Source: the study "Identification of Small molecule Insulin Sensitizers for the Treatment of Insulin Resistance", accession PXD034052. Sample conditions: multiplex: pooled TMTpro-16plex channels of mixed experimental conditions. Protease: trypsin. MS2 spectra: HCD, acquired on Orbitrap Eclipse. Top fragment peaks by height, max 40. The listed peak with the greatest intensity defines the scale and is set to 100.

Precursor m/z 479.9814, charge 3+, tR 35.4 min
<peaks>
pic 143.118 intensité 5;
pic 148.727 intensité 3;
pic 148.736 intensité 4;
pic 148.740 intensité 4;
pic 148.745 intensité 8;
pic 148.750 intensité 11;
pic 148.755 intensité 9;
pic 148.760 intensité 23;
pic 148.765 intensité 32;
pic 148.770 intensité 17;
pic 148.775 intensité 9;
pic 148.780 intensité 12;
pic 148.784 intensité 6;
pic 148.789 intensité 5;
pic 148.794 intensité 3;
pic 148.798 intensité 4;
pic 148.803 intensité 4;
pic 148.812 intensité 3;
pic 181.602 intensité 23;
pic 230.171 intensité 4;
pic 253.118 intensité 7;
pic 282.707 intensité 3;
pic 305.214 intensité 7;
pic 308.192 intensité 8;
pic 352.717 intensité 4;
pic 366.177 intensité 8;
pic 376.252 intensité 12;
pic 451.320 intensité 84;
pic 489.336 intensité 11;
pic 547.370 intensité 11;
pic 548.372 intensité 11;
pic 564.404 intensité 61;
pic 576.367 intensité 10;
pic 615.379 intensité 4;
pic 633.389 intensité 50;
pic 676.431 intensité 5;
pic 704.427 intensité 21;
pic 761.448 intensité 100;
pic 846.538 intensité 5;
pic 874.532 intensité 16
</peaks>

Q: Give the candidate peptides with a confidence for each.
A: {"(+304.21)-ALSGAGLLK(+304.21)": "99%"}

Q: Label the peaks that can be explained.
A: 282.707: y2^2, 305.214: tag ion, 376.252: b1, 451.320: y1, 489.336: b2, 548.372: a3, 564.404: y2, 576.367: b3, 615.379: b4-H2O, 633.389: b4, 676.431: a5, 704.427: b5, 761.448: b6, 846.538: a7, 874.532: b7

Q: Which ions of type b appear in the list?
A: b1, b2, b3, b4, b5, b6 and b7.

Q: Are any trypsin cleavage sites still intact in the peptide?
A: None were missed.

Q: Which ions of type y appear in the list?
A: y1 and y2.

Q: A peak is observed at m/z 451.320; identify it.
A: The peak at m/z 451.320 is y1: the last residue (K), charge 1+.